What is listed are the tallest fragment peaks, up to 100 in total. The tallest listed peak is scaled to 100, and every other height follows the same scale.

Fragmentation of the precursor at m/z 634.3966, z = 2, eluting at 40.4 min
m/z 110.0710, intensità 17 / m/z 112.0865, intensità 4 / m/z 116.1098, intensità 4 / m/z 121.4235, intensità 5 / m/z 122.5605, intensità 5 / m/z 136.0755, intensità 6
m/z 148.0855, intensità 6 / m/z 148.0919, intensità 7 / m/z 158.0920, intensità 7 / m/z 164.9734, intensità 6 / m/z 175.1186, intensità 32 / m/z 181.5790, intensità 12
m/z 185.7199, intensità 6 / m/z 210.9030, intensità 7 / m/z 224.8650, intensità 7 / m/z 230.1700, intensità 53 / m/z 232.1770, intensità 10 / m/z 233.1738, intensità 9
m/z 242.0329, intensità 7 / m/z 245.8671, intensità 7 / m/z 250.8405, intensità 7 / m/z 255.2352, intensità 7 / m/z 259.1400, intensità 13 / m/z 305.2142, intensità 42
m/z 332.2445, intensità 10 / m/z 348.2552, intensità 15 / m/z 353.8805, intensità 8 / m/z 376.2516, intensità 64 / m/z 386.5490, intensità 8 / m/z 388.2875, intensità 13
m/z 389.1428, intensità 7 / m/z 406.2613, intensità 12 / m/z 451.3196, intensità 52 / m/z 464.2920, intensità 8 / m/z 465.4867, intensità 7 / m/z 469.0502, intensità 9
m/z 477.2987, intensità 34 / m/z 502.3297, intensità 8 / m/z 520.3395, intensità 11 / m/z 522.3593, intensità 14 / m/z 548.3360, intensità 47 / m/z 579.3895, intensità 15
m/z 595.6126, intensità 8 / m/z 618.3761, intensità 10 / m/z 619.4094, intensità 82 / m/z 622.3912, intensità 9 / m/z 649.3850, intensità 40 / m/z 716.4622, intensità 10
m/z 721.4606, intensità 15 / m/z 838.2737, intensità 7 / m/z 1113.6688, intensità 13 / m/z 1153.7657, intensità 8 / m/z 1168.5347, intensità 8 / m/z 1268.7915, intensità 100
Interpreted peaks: 451.3196 y1, 522.3593 y2, 619.4094 y3, 376.2516 b1, 477.2987 b2, 548.3360 b3, 649.3850 b4, 348.2552 a1, 520.3395 a3, 305.2142 tag ion
Peptide: [+304.2071]-ATATPAK[+304.2071] (confidence 0.98)
Chemical formula: C44[13C]14H100N10[15N]4O16; Calculated monoisotopic mass: 1266.7793 Da; Error: -0.5 ppm; Bond coverage: 6 of 6; Protein: Nucleolar MIF4G domain-containing protein 1 (Nom1, Q3UFM5); Residues: 135-141; Precursor neutral mass: 1266.779 Da

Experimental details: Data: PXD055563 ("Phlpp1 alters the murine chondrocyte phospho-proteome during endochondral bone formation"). Species: Mus musculus. Recorded for this sample: material: chondrocytes; extract: total protein (unenriched); fraction: 08. Protein digestion was performed with trypsin. Mass spectrometer used: Orbitrap Fusion Lumos.